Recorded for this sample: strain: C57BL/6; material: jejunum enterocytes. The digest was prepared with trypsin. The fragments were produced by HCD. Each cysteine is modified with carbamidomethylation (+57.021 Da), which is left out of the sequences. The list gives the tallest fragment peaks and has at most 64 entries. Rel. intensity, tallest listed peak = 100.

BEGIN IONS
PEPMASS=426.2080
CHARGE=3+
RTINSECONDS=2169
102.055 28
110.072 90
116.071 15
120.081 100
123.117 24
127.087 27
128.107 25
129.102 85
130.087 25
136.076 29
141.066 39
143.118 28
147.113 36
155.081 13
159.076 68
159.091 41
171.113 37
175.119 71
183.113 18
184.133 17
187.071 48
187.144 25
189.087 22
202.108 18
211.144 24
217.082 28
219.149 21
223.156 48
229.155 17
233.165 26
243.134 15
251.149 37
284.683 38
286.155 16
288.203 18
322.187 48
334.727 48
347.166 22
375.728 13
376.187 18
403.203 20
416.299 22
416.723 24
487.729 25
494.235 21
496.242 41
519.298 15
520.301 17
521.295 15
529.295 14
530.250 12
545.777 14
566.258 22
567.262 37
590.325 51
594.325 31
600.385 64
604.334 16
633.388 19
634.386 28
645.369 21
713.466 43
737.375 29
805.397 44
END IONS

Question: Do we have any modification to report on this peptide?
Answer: No, none.

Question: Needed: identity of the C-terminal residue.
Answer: Lysine, symbol K.

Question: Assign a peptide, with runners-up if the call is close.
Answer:
1. GEVWCNDIRK	0.99

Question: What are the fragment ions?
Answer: y1-H2O (129.10), a2 (159.08), b2 (187.07), y6 (805.40), immonium W (159.09), y7 2+ (496.24), y1 (147.11), immonium E (102.06), y1-NH3 (130.09), y7-NH3 2+ (487.73), y3 (416.30), y5 (645.37), y6 2+ (403.20), y8 2+ (545.78)

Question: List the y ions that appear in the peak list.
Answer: y1, y3, y5, y6, y7 and y8.

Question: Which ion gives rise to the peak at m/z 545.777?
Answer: The ion y8 2+ gives the peak at m/z 545.777; it corresponds to the last 8 residues (VWCNDIRK), charge 2+.

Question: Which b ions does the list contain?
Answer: b2.